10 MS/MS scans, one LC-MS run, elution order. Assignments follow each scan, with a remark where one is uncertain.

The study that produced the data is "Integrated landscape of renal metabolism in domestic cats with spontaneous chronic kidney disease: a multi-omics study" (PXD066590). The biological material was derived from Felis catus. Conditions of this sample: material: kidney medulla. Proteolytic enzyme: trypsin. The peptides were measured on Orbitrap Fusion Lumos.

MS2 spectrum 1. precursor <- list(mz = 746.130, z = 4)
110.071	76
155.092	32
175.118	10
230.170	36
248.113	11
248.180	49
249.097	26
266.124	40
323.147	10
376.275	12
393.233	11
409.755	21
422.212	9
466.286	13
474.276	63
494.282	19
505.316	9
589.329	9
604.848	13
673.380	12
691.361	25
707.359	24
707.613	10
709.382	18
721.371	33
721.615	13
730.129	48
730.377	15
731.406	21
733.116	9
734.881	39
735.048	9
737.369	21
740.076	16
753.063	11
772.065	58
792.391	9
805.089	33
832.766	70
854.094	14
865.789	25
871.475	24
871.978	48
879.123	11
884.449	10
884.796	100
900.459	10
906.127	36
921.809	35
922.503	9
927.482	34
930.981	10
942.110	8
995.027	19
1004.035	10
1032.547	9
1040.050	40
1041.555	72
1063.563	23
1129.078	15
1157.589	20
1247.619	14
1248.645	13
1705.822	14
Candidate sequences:
- HQGVM(ox)VGMGQK(tmt)DSYVGDEAQSK(tmt)R	strong
Marked peaks:
110.07 H immonium
175.12 y1
230.17 tag ion
248.11 b2-18
249.10 b2-17
266.12 b2
323.15 b3
409.76 y5^2
422.21 b4
474.28 y6^2
691.36 y10^2
709.38 y15^3
730.13 p-64^4
730.38 p-64^4 13C
734.88 y11^2
753.06 y16^3
772.07 y17^3
792.39 y12^2
805.09 y18^3
854.09 y19^3
906.13 y21^3
1063.56 y15^2
1129.08 y16^2
1157.59 y17^2

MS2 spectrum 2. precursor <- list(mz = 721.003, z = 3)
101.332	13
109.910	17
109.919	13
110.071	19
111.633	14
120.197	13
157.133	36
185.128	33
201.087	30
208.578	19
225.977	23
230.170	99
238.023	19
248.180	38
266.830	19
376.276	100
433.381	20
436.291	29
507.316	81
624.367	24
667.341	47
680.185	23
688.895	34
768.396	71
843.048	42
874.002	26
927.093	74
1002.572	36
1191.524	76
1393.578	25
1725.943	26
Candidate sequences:
- LAEQAERYDDMATC(cam)MK(tmt)	strong
Marked peaks:
157.13 a2
185.13 b2
201.09 internal-AE
230.17 tag ion
376.28 y1
507.32 y2
667.34 y3
768.40 y4
1191.52 b10
1393.58 b12

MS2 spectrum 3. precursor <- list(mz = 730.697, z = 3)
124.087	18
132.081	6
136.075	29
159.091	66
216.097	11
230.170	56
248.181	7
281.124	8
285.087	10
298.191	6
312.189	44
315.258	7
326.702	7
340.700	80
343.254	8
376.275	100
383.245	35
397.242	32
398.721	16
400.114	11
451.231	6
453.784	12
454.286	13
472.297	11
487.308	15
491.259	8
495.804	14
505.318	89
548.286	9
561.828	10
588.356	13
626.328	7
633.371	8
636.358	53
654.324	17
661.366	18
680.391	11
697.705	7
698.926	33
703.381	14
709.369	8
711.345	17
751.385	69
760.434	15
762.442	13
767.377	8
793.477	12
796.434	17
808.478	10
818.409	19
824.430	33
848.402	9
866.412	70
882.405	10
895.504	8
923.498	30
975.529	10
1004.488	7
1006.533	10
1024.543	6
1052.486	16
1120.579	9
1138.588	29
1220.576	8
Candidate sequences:
- YPIEHGIITNWDDMEK(tmt)	very strong
Marked peaks:
136.08 Y immonium
159.09 W immonium
216.10 internal-TN
230.17 tag ion
376.28 y1
487.31 y2-18
505.32 y2
636.36 y3
654.32 b11-17^2
711.35 b12-18^2
751.39 y4
767.38 y11-17^2
848.40 y5-18
866.41 y5
895.50 a8
923.50 b8
1006.53 b9-18
1024.54 b9
1052.49 y6
1120.58 b10-18
1138.59 b10

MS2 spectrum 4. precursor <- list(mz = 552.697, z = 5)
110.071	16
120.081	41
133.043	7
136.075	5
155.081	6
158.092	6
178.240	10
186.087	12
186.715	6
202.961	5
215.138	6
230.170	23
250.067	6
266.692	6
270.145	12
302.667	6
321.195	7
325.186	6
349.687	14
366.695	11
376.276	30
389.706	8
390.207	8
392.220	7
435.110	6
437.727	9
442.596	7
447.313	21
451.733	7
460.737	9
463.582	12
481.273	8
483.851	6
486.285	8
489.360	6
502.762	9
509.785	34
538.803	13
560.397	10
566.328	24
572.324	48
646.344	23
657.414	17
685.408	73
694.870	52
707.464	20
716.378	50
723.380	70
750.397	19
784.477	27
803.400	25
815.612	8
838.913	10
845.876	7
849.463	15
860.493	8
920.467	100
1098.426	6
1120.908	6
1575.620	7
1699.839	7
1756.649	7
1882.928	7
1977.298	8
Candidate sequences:
- (tmt)-EVGGIVLANAC(cam)GPC(cam)IGQWDRK(tmt) with an M+1 precursor	very strong
Marked peaks:
133.04 C(cam) immonium
155.08 internal-GP
158.09 internal-AN-28
186.09 internal-AN
230.17 tag ion
266.69 y2^2
376.28 y1
463.58 y9^3
481.27 y5^2
509.79 y6^2
566.33 y7^2
572.32 b4
646.34 y8^2
657.41 a5
685.41 b5
694.87 y9^2
723.38 y10^2
784.48 b6
803.40 y11^2
838.91 y12^2

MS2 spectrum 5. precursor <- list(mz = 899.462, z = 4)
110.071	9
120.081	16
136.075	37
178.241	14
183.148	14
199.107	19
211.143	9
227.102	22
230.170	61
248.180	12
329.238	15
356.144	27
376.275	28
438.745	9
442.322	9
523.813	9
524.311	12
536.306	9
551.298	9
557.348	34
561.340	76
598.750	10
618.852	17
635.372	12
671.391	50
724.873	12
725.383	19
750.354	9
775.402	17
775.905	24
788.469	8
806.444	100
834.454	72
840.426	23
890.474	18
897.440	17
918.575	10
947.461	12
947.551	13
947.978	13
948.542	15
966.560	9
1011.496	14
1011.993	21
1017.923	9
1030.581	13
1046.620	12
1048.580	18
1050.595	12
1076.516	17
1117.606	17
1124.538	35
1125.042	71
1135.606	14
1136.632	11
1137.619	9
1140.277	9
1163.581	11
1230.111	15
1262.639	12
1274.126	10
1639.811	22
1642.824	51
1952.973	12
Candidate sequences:
- (tmt)-VLDNYLTSPLPEEVDETSAEDEGISQRK(tmt) with an M+2 precursor	very strong
Marked peaks:
136.08 Y immonium
230.17 tag ion
329.24 b1
356.14 internal-PEE
376.28 y1
442.32 b2
523.81 y7^2
524.31 y7^2 13C
557.35 b3
671.39 b4
724.87 y11^2
775.40 y12^2
775.91 y12^2 13C
834.45 b5
897.44 y14^2
947.55 b6
1011.50 y16^2
1011.99 y16^2 13C
1030.58 b7-18
1046.62 y7
1048.58 b7
1117.61 b8-18
1124.54 y18^2
1125.04 y18^2 13C
1135.61 b8

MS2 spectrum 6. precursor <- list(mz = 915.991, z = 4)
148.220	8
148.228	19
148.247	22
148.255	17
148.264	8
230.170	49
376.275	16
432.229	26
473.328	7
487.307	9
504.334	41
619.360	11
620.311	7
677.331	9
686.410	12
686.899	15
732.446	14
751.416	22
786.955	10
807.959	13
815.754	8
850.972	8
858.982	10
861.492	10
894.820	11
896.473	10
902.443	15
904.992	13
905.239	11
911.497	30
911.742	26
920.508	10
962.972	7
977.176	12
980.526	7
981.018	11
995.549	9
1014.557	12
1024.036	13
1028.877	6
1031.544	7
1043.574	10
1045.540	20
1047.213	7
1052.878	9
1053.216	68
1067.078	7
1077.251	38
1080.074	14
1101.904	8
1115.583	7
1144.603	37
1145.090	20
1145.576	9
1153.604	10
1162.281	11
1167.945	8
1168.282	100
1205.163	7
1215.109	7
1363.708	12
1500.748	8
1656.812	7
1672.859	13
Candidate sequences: unidentified

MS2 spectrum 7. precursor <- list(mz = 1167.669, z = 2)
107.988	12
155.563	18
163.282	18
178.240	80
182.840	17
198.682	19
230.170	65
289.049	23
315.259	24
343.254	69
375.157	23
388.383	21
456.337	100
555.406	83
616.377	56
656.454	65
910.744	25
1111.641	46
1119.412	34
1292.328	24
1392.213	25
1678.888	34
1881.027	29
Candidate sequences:
- (tmt)-ILVTPPQEDAPLVDITNIR with an M+1 precursor	strong
Marked peaks:
230.17 tag ion
315.26 a1
343.25 b1
456.34 b2
555.41 b3
616.38 y5
656.45 b4
1111.64 y10

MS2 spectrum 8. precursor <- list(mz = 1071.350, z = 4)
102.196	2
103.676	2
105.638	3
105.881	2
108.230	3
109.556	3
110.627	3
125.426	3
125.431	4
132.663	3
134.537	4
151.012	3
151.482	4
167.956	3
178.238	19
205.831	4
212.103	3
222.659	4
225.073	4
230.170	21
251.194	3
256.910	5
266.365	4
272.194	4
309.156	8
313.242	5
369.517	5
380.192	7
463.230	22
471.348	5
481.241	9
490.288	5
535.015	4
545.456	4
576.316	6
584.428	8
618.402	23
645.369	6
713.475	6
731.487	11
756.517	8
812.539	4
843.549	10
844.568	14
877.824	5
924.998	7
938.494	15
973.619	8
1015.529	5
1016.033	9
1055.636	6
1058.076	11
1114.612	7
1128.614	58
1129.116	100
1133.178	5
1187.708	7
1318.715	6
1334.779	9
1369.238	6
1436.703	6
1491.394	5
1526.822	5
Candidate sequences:
- AK(tmt)LTISPDYAYGATGHPGIIPPNATLVFDVELLK(tmt)LE	strong
Marked peaks:
230.17 tag ion
309.16 internal-PPN
380.19 internal-PPNA
481.24 internal-PPNAT
618.40 y3
645.37 b10^2
713.48 y4-18
731.49 y4
756.52 b5
843.55 b6
844.57 y5
938.49 b16^2
973.62 y6
1015.53 b18^2
1016.03 b18^2 13C
1055.64 b8
1128.61 b20^2
1129.12 b20^2 13C
1187.71 y8
1334.78 y9

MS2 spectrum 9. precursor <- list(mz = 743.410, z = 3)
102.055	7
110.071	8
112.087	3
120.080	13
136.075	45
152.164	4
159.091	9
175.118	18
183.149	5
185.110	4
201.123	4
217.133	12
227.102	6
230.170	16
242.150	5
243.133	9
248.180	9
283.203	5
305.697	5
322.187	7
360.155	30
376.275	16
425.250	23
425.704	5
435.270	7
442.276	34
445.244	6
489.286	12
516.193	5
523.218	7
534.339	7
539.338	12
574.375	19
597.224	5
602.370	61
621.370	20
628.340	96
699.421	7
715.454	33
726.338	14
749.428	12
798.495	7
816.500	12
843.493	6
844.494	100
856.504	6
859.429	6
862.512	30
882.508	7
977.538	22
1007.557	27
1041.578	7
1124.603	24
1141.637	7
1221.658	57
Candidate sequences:
- (tmt)-TTGIIEYPFDLQSVIFR	very strong
Marked peaks:
102.06 E immonium
112.09 R-17 immonium
120.08 F immonium
136.08 Y immonium
175.12 y1
230.17 tag ion
242.15 internal-LQ
243.13 internal-IE
322.19 y2
360.16 internal-PFD
435.27 y3
489.29 b3
523.22 internal-YPFD
534.34 y4
574.38 a4
602.37 b4
621.37 y5
715.45 b5
749.43 y6
816.50 a6
844.49 b6
862.51 y7
977.54 y8
1007.56 b7
1124.60 y9
1221.66 y10

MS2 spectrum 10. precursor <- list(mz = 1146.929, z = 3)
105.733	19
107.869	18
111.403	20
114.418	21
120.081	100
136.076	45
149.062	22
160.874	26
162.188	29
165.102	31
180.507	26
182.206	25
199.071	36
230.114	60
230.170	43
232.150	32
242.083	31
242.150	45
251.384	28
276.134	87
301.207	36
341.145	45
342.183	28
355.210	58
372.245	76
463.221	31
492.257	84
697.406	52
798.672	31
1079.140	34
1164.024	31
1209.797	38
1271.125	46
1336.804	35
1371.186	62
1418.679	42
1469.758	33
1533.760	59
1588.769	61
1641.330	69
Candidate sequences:
- (tmt)-AAPLDSIQSLAAYYIEC(cam)IRQVQPEGPYR with an M+1 precursor	weak
Marked peaks:
136.08 Y immonium
230.17 tag ion
301.21 b1
372.25 b2
492.26 y4
697.41 b5
1271.13 y21^2
1371.19 y23^2
1533.76 y26^2